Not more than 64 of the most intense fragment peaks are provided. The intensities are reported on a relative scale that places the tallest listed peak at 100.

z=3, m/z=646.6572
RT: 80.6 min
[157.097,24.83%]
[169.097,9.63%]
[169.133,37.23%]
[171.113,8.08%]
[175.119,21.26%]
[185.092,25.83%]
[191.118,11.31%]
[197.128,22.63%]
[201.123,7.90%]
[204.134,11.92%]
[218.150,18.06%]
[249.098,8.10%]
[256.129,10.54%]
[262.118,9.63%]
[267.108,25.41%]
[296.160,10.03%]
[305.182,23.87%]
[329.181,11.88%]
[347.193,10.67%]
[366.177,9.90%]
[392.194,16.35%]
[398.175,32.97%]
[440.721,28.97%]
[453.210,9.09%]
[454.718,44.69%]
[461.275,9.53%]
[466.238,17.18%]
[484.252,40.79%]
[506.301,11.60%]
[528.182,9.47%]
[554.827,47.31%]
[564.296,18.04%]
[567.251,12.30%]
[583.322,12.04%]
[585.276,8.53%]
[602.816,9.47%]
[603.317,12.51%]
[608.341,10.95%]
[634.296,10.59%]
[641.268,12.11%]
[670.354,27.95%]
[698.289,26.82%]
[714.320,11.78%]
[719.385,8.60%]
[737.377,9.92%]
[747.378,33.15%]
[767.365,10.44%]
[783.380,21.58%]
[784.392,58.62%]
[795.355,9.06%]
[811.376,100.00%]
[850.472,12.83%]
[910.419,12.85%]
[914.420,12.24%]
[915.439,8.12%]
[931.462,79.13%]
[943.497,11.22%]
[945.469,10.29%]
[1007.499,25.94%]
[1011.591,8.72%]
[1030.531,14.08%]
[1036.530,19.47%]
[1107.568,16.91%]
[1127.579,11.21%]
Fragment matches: internal-PV-CO = 169.133; internal-LG = 171.113; internal-PV = 197.128; y2-NH3 = 201.123; y2 = 218.150; internal-EH-H2O = 249.098; internal-FN = 262.118; internal-EH = 267.108; y3-H2O = 329.181; y3 = 347.193; internal-VHE = 366.177; internal-SVHE = 453.210; b9 2+ = 454.718; y8 2+ = 466.238; y4 = 484.252; b5 = 528.182; y10 2+ = 564.296; y5 = 583.322; b7-CH4SO = 634.296; b6 = 641.268; y6 = 670.354; b7 = 698.289; b8-CH4SO = 747.378; y7-NH3 = 767.365; a8 = 783.380; y7 = 784.392; b8 = 811.376; y8 = 931.462; b10-CH4SO = 943.497; b10 = 1007.499; y9 = 1030.531; y10 = 1127.579
Best candidate: GGM[Oxidation]EHLGLPVFNSVHEAK
Est. probability: 99%
Modified residues: oxidation on M3
Elemental formula: C85H132N24O26S
Theoretical neutral mass: 1936.9465 Da
Error: +1.7 ppm
Matched intensity: 61%
Backbone bonds with an ion: 12 of 17
Protein match: Succinate--CoA ligase [ADP-forming] subunit alpha (sucD, Q5LXC5)
Location: 44-61
Observed mass: 1936.950 Da
Residues whose order the peaks leave open: G1-H5, A17-K18

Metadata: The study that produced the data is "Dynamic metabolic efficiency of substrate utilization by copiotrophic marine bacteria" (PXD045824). The study covers Alteromonas macleodii and Ruegeria pomeroyi DSS-3. Sample conditions: strain: DSS-3; material: cells; medium: acetate. For digestion, trypsin was used. MS/MS acquired on Orbitrap Fusion.